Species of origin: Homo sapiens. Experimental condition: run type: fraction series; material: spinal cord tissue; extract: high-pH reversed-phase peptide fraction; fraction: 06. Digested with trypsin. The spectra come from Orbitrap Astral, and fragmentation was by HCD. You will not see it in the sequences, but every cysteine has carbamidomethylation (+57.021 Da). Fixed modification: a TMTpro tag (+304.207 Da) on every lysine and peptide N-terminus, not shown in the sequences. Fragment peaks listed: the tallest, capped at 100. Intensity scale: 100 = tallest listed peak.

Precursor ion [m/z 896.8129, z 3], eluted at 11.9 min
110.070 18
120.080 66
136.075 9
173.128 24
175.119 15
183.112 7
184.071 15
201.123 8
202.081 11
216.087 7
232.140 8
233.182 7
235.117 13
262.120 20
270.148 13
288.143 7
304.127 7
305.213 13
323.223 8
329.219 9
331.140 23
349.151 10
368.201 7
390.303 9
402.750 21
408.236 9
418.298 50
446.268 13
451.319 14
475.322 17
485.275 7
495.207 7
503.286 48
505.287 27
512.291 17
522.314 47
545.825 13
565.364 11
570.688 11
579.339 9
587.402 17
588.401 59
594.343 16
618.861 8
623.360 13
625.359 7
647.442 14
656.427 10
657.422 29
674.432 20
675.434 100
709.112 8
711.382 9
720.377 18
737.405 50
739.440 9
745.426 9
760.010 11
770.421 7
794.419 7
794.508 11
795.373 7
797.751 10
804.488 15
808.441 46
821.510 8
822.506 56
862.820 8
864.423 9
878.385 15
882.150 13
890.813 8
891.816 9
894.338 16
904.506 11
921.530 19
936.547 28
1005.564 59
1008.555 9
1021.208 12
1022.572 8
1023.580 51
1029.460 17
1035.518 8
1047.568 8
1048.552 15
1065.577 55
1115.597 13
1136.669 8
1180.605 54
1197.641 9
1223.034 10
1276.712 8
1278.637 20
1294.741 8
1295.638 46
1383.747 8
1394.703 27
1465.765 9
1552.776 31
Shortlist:
1. LGLSFNSISAVDN(+0.98)GSLANTPHLR [confident]
Elemental formula: C111[13C]7H191N31[15N]2O38
Calculated monoisotopic mass: 2687.4203 Da
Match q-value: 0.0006
Taxon: Homo sapiens
Measured neutral mass: 2687.417 Da
Order taken from the database: P20-L22
Fragment ions: [(110.07, "H immonium"), (120.08, "F immonium"), (173.13, "internal LS-CO"), (175.12, "y1"), (183.11, "internal LS-H2O"), (184.07, "internal NS-H2O"), (201.12, "internal LS"), (202.08, "internal NS"), (235.12, "internal PH"), (262.12, "internal FN"), (305.21, "intact tag"), (331.14, "internal SFN-H2O"), (349.15, "internal SFN"), (390.30, "a1"), (408.24, "y3-NH3"), (418.30, "b1"), (475.32, "b2"), (505.29, "y4-NH3"), (522.31, "y4"), (588.40, "b3"), (623.36, "y5"), (647.44, "a4"), (657.42, "b4-H2O"), (675.43, "b4"), (720.38, "y6-NH3"), (737.41, "y6"), (794.51, "a5"), (804.49, "b5-H2O"), (808.44, "y7"), (822.51, "b5"), (890.81, "prec-H2O^3"), (904.51, "y8-NH3"), (921.53, "y8"), (936.55, "b6"), (1005.56, "b7-H2O"), (1008.56, "y9"), (1023.58, "b7"), (1047.57, "y10-H2O"), (1048.55, "y10-NH3"), (1065.58, "y10"), (1136.67, "b8"), (1180.61, "y11"), (1276.71, "b10-H2O"), (1294.74, "b10"), (1295.64, "y12"), (1394.70, "y13"), (1465.77, "y14"), (1552.78, "y15")]